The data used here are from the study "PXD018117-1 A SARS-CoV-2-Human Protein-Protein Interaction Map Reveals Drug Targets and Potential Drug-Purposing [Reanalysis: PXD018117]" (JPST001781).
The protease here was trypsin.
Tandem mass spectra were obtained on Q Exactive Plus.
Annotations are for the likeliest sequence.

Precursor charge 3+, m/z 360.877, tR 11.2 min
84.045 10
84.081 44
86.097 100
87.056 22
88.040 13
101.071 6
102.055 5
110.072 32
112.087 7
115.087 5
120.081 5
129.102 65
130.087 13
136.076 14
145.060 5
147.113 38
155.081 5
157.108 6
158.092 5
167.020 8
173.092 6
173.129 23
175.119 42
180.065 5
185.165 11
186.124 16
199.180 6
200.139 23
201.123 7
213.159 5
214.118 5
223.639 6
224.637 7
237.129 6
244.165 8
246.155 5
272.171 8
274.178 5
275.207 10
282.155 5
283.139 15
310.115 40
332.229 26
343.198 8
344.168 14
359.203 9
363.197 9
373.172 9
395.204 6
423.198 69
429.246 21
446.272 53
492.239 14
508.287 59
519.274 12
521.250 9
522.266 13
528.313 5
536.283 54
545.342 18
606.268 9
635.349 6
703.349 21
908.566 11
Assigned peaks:
K-NH3 immonium: 84.081
L/I immonium: 86.097
N immonium: 87.056
a1: 88.040
H immonium: 110.072
y1-H2O: 129.102
y1-NH3: 130.087
a2: 145.060
y1: 147.113
int. IV-CO: 185.165
int. GK: 186.124
int. IV: 213.159
int. VN: 214.118
y4++: 223.639
y2: 275.207
b3: 310.115
y3: 332.229
a4: 395.204
b4: 423.198
y4-NH3: 429.246
y4: 446.272
a5: 508.287
y5-NH3: 528.313
b5: 536.283
y5: 545.342
b6: 635.349
y8: 908.566
Interpretation: DGHLIVNGKK (high)
Calculated monoisotopic mass: 1079.6087 Da
Matched intensity: 67%
Backbone bonds with an ion: 8 of 9